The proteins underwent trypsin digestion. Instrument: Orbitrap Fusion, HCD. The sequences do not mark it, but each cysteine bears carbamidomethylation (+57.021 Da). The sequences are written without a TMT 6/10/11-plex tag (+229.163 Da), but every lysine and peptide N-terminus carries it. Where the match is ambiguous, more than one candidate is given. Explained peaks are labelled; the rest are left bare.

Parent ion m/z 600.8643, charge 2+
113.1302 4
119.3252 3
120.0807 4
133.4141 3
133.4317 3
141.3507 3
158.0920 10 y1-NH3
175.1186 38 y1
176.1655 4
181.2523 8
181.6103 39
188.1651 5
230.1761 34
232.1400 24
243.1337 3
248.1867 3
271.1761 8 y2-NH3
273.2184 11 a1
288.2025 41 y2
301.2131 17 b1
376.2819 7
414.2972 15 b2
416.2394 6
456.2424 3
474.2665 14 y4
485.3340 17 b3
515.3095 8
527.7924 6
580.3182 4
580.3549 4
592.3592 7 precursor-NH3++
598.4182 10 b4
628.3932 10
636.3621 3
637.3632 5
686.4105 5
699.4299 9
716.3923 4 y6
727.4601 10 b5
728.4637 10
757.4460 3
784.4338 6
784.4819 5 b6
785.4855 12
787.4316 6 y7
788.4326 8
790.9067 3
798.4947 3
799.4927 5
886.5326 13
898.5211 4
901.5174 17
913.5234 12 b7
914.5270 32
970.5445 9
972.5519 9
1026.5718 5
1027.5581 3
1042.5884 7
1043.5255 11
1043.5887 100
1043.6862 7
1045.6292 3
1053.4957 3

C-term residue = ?
Arginine [R].

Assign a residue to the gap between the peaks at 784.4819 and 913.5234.
The difference is 129.0415, which corresponds to glutamate (E), residue mass 129.0426.

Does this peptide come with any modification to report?
No modifications to list.

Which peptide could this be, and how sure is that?
ALALEGELR (prob. 99%)